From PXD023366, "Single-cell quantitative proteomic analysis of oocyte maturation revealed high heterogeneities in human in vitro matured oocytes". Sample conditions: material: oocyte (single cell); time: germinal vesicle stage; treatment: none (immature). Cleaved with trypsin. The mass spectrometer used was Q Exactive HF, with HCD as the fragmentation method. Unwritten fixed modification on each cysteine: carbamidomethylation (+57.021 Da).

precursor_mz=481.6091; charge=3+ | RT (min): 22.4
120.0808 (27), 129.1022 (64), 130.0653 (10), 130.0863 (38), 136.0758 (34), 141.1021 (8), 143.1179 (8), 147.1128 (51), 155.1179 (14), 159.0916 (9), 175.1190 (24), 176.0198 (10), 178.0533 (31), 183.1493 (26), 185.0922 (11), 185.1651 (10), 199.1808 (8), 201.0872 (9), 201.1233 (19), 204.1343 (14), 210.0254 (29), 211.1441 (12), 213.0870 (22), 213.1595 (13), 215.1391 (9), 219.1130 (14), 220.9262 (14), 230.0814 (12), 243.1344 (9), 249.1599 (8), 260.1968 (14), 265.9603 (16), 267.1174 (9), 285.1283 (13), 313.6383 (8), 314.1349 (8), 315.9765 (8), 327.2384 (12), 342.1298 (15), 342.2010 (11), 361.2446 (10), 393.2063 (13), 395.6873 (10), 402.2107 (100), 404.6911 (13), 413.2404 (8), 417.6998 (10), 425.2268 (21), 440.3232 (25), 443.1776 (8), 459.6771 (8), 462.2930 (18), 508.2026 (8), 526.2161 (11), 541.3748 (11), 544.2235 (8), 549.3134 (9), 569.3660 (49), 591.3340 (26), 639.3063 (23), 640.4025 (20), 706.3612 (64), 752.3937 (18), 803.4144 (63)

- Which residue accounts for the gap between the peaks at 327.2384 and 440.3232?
  gap=113.0848; residue=leucine or isoleucine (L/I); residue mass=113.0841

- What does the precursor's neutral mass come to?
  1441.805 Da, where the mass equals 3 times (m/z − 1.00728).

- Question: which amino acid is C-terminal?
  Lysine, written K.

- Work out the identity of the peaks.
  y1-H2O at 129.1022, y1-NH3 at 130.0863, y1 at 147.1128, b3-H2O^2 at 155.1179, internal PD-CO at 185.0922, internal VL-CO at 185.1651, internal EA at 201.0872, b2-NH3 at 211.1441, internal PD at 213.0870, internal VL at 213.1595, internal TL at 215.1391, internal LE at 243.1344, y2 at 260.1968, b3 at 327.2384, internal PDE at 342.1298, internal VLE at 342.2010, y3 at 361.2446, y7-H2O^2 at 393.2063, y7^2 at 402.2107, internal VLEA at 413.2404, b4 at 440.3232, internal PDET at 443.1776, y4 at 462.2930, a5 at 541.3748, internal PDETT at 544.2235, b5 at 569.3660, y5 at 591.3340, b6 at 640.4025, y6 at 706.3612, y7 at 803.4144

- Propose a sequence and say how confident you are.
  KVVLEAPDETTLK
Confidence: 0.99
Other candidates: -

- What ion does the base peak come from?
  Identity of m/z 402.2107: y7^2 - the last 7 residues (PDETTLK), charge 2+.